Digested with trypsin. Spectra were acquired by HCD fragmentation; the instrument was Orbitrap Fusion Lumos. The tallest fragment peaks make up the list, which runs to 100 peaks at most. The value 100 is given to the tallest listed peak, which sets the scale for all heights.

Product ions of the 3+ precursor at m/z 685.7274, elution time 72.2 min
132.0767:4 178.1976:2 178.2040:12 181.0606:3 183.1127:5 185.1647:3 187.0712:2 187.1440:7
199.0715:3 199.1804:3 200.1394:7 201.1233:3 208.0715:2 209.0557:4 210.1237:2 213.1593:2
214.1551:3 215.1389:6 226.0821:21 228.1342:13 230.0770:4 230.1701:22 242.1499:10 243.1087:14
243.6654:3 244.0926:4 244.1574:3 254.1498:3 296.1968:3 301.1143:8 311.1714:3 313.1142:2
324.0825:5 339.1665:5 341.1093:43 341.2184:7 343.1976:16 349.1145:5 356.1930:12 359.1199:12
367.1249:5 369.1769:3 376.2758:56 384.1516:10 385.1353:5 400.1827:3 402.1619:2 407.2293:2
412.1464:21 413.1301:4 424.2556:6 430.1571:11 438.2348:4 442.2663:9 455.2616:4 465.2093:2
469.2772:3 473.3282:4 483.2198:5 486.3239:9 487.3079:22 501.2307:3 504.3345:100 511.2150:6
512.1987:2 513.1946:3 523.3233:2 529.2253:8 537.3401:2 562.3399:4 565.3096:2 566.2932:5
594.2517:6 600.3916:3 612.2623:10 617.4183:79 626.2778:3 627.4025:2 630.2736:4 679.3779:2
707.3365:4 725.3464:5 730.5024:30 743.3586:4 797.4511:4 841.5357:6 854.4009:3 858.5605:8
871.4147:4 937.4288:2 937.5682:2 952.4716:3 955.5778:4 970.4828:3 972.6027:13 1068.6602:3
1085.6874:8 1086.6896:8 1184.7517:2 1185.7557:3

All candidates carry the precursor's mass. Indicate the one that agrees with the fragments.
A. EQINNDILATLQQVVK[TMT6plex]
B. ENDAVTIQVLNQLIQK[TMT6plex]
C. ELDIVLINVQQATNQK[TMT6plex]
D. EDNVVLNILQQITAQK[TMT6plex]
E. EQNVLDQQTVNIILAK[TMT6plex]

Answer B: ENDAVTIQVLNQLIQK[TMT6plex]. Count the b and y ions that match: 1 for A, 16 for B, 2 for C, 4 for D and 1 for E.

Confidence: very strong
Peak annotations: 183.1127: int. VT-H2O, 185.1647: int. VL-CO, 187.0712: int. DA, 187.1440: int. TI-CO, 200.1394: int. QV-CO, 201.1233: int. VT, 213.1593: int. VL, 214.1551: int. IQ-CO, 215.1389: int. TI, 226.0821: b(2)-H2O+, 228.1342: int. QV, 230.0770: int. ND, 230.1701: cleaved tag, 242.1499: int. IQ, 243.1087: int. NQ, 244.0926: b(2)+, 244.1574: y(2)-NH3++, 301.1143: int. NDA, 341.1093: b(3)-H2O+, 341.2184: int. IQV, 343.1976: int. TIQ, 356.1930: int. LNQ, 359.1199: b(3)+, 376.2758: y(1)+, 400.1827: int. NDAV, 402.1619: a(4)+, 412.1464: b(4)-H2O+, 413.1301: b(4)-NH3+, 430.1571: b(4)+, 442.2663: int. VTIQ, 455.2616: int. QVLN, 469.2772: int. LNQL, 486.3239: y(2)-H2O+, 487.3079: y(2)-NH3+, 501.2307: a(5)+, 504.3345: y(2)+, 511.2150: b(5)-H2O+, 512.1987: b(5)-NH3+, 529.2253: b(5)+, 600.3916: y(3)-NH3+, 612.2623: b(6)-H2O+, 617.4183: y(3)+, 630.2736: b(6)+, 725.3464: b(7)-H2O+, 730.5024: y(4)+, 743.3586: b(7)+, 841.5357: y(5)-NH3+, 858.5605: y(5)+, 871.4147: b(8)+, 952.4716: b(9)-H2O+, 955.5778: y(6)-NH3+, 970.4828: b(9)+, 972.6027: y(6)+, 1068.6602: y(7)-NH3+, 1085.6874: y(7)+, 1086.6896: y(7)+ iso1, 1184.7517: y(8)+, 1185.7557: y(8)+ iso1